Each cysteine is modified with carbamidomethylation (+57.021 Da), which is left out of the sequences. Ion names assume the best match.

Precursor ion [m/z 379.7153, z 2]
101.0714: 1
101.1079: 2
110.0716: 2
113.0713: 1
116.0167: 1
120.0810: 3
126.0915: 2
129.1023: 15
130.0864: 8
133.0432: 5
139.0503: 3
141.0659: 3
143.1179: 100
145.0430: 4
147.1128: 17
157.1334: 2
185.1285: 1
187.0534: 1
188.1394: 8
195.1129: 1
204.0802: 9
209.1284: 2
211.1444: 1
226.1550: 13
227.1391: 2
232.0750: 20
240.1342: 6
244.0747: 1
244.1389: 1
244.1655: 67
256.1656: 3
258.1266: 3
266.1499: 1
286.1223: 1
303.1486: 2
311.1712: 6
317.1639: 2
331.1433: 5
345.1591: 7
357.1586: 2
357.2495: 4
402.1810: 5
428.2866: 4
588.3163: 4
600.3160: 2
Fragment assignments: 147.1128 is y1 +K | 244.1655 is y2 +P | 357.2495 is y3 +L | 402.1810 is b4 | 129.1023 is y1-H2O | 130.0864 is y1-NH3 | 226.1550 is y2-H2O | 227.1391 is y2-NH3 | 101.0714 is a2 | 345.1591 is internal-ACL | 101.1079 is Imm-K | 133.0432 is Imm-C(cam)
Candidates, best first: {"GACLLPK": "60%", "other": "40%"}
Precursor neutral mass: 757.416 Da

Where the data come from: The proteins underwent trypsin digestion.